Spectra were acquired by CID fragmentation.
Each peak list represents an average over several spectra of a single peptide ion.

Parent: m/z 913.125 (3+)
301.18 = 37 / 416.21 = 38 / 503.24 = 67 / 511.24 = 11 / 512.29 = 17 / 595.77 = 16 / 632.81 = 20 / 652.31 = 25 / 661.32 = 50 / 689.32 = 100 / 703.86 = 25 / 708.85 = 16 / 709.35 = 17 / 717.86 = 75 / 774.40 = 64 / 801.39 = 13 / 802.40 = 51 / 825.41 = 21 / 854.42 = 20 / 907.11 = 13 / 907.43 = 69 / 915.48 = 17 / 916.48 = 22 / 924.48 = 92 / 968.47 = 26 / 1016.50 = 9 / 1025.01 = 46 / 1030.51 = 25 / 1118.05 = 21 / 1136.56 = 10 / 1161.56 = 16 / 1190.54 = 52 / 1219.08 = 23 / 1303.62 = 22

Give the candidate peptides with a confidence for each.
  NLQRPTDVPDQGLLC[Carbamidomethyl]DLLWSDPGK - very strong, 99%

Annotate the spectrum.
  301.18 y3
  416.21 y4
  503.24 y5
  689.32 y6
  802.40 y7
  915.48 y8
  1030.51 y9
  1190.54 y10
  595.77 y10++
  1303.62 y11
  652.31 y11++
  708.85 y12++
  801.39 y14++
  907.43 y16++
  512.29 b4
  825.41 b7
  924.48 b8
  1136.56 b10
  632.81 b11++
  661.32 b12++
  717.86 b13++
  774.40 b14++
  854.42 b15++
  968.47 b17++
  1025.01 b18++
  1118.05 b19++
  1161.56 b20++
  1219.08 b21++
  709.35 b13-NH3++
  1016.50 b18-NH3++
  907.11 precursor-H2O+++
  511.24 internal PDQGL

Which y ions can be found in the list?
y3, y4, y5, y6, y7, y8, y9, y10, y11, y12, y14 and y16.

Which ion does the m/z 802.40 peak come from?
Assignment for m/z 802.40: y7, i.e. the last 7 residues (LWSDPGK), charge 1+.

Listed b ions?
b4, b7, b8, b10, b11, b12, b13, b14, b15, b17, b18, b19, b20 and b21.

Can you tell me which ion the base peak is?
The peak at m/z 689.32 is the ion y6, which here means the last 6 residues (WSDPGK), charge 1+.